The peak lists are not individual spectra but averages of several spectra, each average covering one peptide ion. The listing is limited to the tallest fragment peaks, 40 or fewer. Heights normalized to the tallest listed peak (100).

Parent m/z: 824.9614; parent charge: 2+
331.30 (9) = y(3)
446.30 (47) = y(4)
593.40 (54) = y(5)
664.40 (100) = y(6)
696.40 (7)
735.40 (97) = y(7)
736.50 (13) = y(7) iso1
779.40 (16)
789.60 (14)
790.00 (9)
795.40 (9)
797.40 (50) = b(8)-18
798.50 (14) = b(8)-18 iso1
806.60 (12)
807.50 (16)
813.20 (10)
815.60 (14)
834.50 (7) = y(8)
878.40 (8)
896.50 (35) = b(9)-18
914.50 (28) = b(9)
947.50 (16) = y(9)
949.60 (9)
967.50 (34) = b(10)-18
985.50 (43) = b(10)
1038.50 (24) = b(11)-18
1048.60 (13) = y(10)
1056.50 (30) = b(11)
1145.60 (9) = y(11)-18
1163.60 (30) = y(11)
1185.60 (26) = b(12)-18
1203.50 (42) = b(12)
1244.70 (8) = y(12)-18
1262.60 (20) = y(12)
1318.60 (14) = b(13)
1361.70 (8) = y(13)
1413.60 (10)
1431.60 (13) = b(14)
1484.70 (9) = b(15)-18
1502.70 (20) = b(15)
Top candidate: TSVVVDTLVAAFDIAK
Probability correct: 99%
Other possibilities: none close
Elemental formula: C75H125N17O24; Explained intensity: 86%; Cleavages seen: 13 of 15; Protein match: Adenylyl cyclase-associated protein (cap1, P36621); Position in protein: 454-469; Organism: Schizosaccharomyces pombe; Residues whose order the peaks leave open: T1-V3

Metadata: Derived from Schizosaccharomyces pombe. Peptides were fragmented with CID. Expect fragment mass errors of up to 0.5 m/z.